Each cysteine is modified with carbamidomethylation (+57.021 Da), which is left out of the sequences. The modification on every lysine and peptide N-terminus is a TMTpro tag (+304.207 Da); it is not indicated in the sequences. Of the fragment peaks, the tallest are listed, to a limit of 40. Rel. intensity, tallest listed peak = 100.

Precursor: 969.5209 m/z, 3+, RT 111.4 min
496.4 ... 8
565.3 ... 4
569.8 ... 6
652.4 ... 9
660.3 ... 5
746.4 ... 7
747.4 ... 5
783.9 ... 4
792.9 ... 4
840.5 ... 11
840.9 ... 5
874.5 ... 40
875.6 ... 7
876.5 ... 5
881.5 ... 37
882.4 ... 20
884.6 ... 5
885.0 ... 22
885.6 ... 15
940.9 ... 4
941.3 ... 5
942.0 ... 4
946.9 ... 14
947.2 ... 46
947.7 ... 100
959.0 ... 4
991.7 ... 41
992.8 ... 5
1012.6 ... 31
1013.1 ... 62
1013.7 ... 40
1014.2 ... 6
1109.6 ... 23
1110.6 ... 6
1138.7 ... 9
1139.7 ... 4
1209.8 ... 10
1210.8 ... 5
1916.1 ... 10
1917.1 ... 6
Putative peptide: IVDDQSFPYQSIAFPELSNK (0.90)
Mods: only the fixed ones
Calculated mass: 2905.5359 Da
Precursor mass error: +1.7 ppm
Explained intensity: 28%
Bond coverage: 8 of 19
Order taken from the database: I1-Q5, S6-F7, P8-S11, P15-L17, N19-K20
Peak assignments: 496.4 [y6(2+)]; 565.3 [y2]; 569.8 [y7(2+)]; 652.4 [y3]; 783.9 [b11-H2O(2+)]; 792.9 [b11(2+)]; 840.5 [b12-H2O(2+)]; 875.6 [b5]; 885.0 [b13(2+)]; 991.7 [y6]; 992.8 [y6 iso1]; 1109.6 [b7]; 1110.6 [b7 iso1]; 1209.8 [y8]; 1210.8 [y8 iso1]; 1916.1 [b14]; 1917.1 [b14 iso1]

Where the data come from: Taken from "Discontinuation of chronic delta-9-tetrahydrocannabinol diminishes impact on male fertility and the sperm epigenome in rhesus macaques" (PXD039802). Sample species: Macaca mulatta. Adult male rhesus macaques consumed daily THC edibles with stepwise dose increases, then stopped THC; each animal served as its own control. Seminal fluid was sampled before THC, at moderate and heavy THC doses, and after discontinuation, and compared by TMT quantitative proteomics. Recorded for this sample: run type: fraction series; material: seminal fluid; mixed conditions: pre-THC, moderate THC, heavy THC and post-discontinuation samples plus pooled reference. Digestion was done with trypsin. The mass spectrometer was Orbitrap Fusion. Fragment m/z values are accurate only to about 0.5.